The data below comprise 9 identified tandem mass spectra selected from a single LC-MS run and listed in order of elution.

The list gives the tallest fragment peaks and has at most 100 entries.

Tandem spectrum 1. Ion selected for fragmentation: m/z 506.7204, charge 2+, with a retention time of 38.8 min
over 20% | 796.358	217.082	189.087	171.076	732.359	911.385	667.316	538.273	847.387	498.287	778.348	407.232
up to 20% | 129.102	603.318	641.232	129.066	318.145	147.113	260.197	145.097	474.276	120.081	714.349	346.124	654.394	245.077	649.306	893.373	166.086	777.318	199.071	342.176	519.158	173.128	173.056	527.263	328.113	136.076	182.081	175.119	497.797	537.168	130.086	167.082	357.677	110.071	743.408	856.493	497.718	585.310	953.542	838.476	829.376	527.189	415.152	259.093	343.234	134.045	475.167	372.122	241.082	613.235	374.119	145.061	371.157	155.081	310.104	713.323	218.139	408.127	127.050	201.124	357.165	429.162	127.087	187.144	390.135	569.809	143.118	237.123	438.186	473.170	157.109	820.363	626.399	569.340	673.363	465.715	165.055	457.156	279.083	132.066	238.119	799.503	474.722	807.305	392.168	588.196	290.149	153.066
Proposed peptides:
  TDEEMM[Oxidation]IK [near certain]
Formula: C40H69N9O17S2
Bonds covered: 7 of 7
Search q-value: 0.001
Organism: Homo sapiens
Order taken from the database: none
Assigned peaks:
796.36 → y6
217.08 → b2
189.09 → a2
732.36 → y6-CH4SO
911.39 → y7
667.32 → y5
538.27 → y4
847.39 → y7-CH4SO
778.35 → y6-H2O
407.23 → y3
129.10 → y1-H2O
603.32 → y5-CH4SO
147.11 → y1
260.20 → y2
474.28 → y4-CH4SO
346.12 → b3
245.08 → DE internal
649.31 → y5-H2O
893.37 → y7-H2O
199.07 → b2-H2O
328.11 → b3-H2O
537.17 → EEMM[Oxidation] internal
130.09 → y1-NH3
497.72 → prec-H2O^2
259.09 → EE internal
343.23 → y3-CH4SO
475.17 → b4
372.12 → EEM-H2O internal
241.08 → EE-H2O internal
374.12 → DEE internal
408.13 → EMM[Oxidation] internal
390.14 → EEM internal
457.16 → b4-H2O
279.08 → MM[Oxidation] internal
474.72 → prec-CH4SO^2
392.17 → MM[Oxidation]I internal
588.20 → b5-H2O

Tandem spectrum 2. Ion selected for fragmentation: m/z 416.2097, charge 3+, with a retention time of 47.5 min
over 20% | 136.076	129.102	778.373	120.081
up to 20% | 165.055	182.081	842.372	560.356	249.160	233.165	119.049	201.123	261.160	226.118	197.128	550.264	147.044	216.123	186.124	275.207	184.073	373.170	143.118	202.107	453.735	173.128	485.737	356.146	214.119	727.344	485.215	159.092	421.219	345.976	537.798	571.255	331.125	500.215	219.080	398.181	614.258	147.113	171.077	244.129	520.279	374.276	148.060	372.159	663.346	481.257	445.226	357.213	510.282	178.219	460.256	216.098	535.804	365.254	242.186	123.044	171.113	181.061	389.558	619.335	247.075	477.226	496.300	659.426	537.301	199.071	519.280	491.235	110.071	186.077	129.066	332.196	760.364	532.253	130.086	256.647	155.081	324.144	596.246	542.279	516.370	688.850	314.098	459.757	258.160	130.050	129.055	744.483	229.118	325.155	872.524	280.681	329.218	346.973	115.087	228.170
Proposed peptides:
  YLKDIERM[Oxidation]Y [near certain]
Formula: C56H87N13O17S
Bonds covered: 8 of 8
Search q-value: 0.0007
Organism: Homo sapiens
Order taken from the database: none
Assigned peaks:
136.08 → imm Y
778.37 → y6-CH4SO
182.08 → y1
842.37 → y6
249.16 → a2
550.26 → y4-CH4SO
453.74 → y7-CH4SO^2
485.74 → y7^2
727.34 → y5
485.22 → y3
421.22 → y3-CH4SO
614.26 → y4
520.28 → b4
663.35 → y5-CH4SO
357.21 → LKD internal
510.28 → y8-CH4SO^2
477.23 → y7-NH3^2
596.25 → y4-H2O
542.28 → y8^2
459.76 → b7^2

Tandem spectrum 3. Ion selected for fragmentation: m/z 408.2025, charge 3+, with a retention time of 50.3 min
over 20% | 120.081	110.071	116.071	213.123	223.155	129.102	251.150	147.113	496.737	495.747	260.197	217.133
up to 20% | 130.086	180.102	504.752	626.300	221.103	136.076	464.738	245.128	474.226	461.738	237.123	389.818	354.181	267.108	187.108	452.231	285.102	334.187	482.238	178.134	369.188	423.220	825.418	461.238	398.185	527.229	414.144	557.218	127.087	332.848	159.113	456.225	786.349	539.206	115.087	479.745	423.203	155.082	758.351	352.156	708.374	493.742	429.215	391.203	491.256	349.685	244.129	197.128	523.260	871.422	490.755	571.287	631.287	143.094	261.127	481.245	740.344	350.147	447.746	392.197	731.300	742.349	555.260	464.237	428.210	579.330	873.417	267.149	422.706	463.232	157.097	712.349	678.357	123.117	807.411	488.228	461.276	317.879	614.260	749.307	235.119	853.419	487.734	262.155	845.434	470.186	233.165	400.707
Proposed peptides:
  IM[Oxidation]HESKPFFA [near certain]
Formula: C57H83N13O15S
Bonds covered: 7 of 9
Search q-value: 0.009
Organism: Homo sapiens
Order taken from the database: P7-F8, F9-A10
Assigned peaks:
120.08 → imm F
110.07 → imm H
237.12 → y2
334.19 → b3-CH4SO
482.24 → HESK internal
825.42 → y7
398.19 → b3
527.23 → b4
414.14 → M[Oxidation]HE internal
493.74 → b8^2
197.13 → b2-CH4SO
523.26 → y9-CH4SO^2
261.13 → b2
481.25 → y4
392.20 → PFF internal
742.35 → b6
555.26 → y9^2
463.23 → y4-H2O
678.36 → y6-H2O
807.41 → y7-H2O
614.26 → b5

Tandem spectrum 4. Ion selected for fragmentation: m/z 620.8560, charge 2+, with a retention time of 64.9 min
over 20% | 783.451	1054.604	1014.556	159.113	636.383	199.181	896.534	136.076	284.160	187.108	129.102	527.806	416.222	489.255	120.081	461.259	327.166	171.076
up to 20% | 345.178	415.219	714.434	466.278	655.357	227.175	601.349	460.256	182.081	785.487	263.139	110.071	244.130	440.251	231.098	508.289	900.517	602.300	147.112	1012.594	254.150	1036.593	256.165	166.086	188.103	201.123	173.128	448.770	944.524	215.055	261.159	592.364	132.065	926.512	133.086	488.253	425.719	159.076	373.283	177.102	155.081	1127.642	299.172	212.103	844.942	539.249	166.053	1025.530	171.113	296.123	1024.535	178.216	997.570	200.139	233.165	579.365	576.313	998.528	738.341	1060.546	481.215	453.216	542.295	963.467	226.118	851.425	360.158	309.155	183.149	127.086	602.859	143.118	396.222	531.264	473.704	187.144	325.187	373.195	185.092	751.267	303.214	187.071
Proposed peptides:
  SVGTIFGIYRK [near certain]
Formula: C58H93N15O15
Bonds covered: 9 of 10
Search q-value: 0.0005
Organism: Homo sapiens
Order taken from the database: S1-V2
Assigned peaks:
783.45 → y6
1054.60 → y9
159.11 → a2
636.38 → y5
896.53 → y7
136.08 → imm Y
187.11 → b2
129.10 → y1-H2O
527.81 → y9^2
120.08 → imm F
327.17 → b4-H2O
345.18 → b4
466.28 → y3
244.13 → b3
440.25 → b5-H2O
147.11 → y1
1036.59 → y9-H2O
448.77 → y7^2
261.16 → IF internal
159.08 → GT internal
171.11 → GI internal
233.17 → IF-CO internal
579.37 → y4
226.12 → b3-H2O
143.12 → GI-CO internal
303.21 → y2

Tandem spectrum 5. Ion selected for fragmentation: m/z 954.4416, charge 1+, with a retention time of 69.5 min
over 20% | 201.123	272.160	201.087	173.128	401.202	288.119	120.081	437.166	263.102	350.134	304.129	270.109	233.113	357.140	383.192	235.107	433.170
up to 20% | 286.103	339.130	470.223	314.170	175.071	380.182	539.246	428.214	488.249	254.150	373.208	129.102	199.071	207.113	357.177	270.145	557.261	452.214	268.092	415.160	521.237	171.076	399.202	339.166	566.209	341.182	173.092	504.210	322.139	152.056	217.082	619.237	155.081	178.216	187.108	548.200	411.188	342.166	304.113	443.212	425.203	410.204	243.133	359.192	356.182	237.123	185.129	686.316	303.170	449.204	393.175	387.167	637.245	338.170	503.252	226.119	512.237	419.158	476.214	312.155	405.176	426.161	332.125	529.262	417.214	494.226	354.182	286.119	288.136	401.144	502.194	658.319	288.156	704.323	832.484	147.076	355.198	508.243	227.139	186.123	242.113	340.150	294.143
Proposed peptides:
  SLAESSFDV [near certain]
Formula: C41H63N9O17
Bonds covered: 5 of 8
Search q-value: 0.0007
Organism: Homo sapiens
Order taken from the database: S1-L2, D8-V9
Assigned peaks:
201.12 → b2
272.16 → b3
173.13 → a2
401.20 → b4
288.12 → AES internal
120.08 → imm F
437.17 → SSFD internal
350.13 → SFD internal
304.13 → SSF-H2O internal
270.11 → AES-H2O internal
233.11 → y2
383.19 → b4-H2O
286.10 → ESS-H2O internal
470.22 → b5-H2O
314.17 → LAE internal
380.18 → y3
373.21 → a4
557.26 → b6-H2O
322.14 → SSF internal
304.11 → ESS internal
449.20 → y4-H2O
332.13 → SFD-H2O internal
704.32 → b7-H2O

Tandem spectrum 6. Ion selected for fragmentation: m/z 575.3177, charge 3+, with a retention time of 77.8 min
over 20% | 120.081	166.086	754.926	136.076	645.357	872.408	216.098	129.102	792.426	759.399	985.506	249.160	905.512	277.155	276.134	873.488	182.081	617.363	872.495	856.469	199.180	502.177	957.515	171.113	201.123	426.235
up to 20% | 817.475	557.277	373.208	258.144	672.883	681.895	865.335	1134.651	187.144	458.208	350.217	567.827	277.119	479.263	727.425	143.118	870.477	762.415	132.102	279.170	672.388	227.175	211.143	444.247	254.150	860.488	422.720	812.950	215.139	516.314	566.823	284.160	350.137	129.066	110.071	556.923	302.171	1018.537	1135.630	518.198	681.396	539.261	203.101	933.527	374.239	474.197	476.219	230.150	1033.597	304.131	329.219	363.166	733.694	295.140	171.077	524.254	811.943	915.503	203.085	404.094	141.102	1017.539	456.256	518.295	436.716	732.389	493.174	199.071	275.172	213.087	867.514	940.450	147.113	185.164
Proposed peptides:
  TNFQVTKLFAEAVQK [near certain]
Formula: C79H126N20O23
Bonds covered: 12 of 14
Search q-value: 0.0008
Organism: Homo sapiens
Order taken from the database: A10-A12
Assigned peaks:
120.08 → imm F
754.93 → y13^2
645.36 → y6
216.10 → b2
129.10 → y1-H2O
792.43 → y7
905.51 → y8
617.36 → y11^2
258.14 → y2-NH3
672.88 → y12-NH3^2
1134.65 → y10
567.83 → y10^2
672.39 → y12-H2O^2
681.40 → y12^2
374.24 → y3
474.20 → b4-NH3
1033.60 → y9
329.22 → VTK internal
363.17 → b3
811.94 → y14^2
199.07 → b2-NH3
275.17 → y2
147.11 → y1

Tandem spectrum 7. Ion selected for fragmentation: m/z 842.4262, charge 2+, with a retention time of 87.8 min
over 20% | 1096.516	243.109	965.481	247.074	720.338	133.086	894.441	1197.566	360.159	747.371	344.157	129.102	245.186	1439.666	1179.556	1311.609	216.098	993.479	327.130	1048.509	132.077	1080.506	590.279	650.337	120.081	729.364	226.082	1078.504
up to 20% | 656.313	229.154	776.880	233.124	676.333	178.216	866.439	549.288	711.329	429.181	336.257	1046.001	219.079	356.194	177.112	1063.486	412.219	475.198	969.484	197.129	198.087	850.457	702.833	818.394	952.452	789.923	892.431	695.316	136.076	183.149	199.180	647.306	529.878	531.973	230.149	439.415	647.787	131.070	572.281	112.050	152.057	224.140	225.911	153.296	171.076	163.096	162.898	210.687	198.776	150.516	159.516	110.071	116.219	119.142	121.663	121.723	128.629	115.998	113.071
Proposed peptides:
  MDLSTKAFAMTNQIL [near certain]
Formula: C73H122N18O23S2
Bonds covered: 11 of 14
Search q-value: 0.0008
Organism: Homo sapiens
Order taken from the database: M1-D2, S4-K6
Assigned peaks:
1096.52 → b10
243.11 → NQ internal
965.48 → b9
247.07 → b2
720.34 → b13^2
894.44 → b8
1197.57 → b11
360.16 → b3
747.37 → b7
344.16 → TNQ internal
245.19 → y2
1439.67 → b13
1179.56 → b11-H2O
1311.61 → b12
216.10 → TN internal
590.28 → b11-H2O^2
120.08 → imm F
729.36 → b7-H2O
1078.50 → b10-H2O
656.31 → b12^2
776.88 → b14^2
676.33 → b6
866.44 → a8
711.33 → b13-H2O^2
429.18 → b4-H2O
219.08 → a2
356.19 → NQI internal
475.20 → MTNQ internal
198.09 → TN-H2O internal
647.31 → b12-H2O^2
230.15 → TK internal

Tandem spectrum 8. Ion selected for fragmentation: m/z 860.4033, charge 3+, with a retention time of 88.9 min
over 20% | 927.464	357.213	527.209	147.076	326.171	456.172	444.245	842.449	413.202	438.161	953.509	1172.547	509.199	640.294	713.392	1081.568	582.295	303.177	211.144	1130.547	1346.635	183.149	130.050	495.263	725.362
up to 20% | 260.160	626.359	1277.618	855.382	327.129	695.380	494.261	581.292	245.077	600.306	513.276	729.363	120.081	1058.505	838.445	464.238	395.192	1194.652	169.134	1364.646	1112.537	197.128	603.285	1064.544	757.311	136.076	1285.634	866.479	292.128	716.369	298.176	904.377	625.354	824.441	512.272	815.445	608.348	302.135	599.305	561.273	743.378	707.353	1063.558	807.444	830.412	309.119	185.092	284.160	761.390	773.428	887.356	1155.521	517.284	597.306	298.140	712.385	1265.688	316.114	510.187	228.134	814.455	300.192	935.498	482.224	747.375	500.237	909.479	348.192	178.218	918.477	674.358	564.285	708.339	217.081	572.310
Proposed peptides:
  DEAQQNAFYQVLNMPNLNADQR [near certain]
Formula: C109H167N33O38S
Bonds covered: 12 of 21
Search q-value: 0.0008
Organism: Staphylococcus aureus
Order taken from the database: D1-E2, Q4-A7, Y9-V11, N18-D20, Q21-R22
Assigned peaks:
927.46 → y8
1172.55 → y10
303.18 → y2
245.08 → b2
120.08 → imm F
1058.51 → y9
464.24 → y8^2
603.29 → y5
757.31 → b7
136.08 → imm Y
1285.63 → y11
716.37 → y6
904.38 → b8
830.41 → y7
887.36 → b8-NH3
1155.52 → y10-NH3
316.11 → b3
217.08 → a2

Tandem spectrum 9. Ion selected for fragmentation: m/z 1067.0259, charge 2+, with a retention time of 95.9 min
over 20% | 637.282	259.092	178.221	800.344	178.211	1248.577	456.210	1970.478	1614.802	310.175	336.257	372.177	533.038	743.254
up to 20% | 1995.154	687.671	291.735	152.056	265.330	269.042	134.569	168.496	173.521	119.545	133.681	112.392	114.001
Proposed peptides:
  EEIFGPVLSVYVYPDDKY [very likely]
Formula: C102H145N19O31
Bonds covered: 7 of 17
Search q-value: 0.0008
Organism: Homo sapiens
Order taken from the database: G5-L8, S9-V12, P14-D16, K17-Y18
Assigned peaks:
637.28 → y5
259.09 → b2
800.34 → y6
1248.58 → y10
456.21 → PDDK internal
1614.80 → y14
310.18 → y2
372.18 → b3

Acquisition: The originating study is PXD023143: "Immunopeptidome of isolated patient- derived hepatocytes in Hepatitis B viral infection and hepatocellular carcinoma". The sample under study is from Homo sapiens. No digest: the peptides were measured without adding a protease. Instrument and fragmentation method: Orbitrap Fusion Lumos, HCD.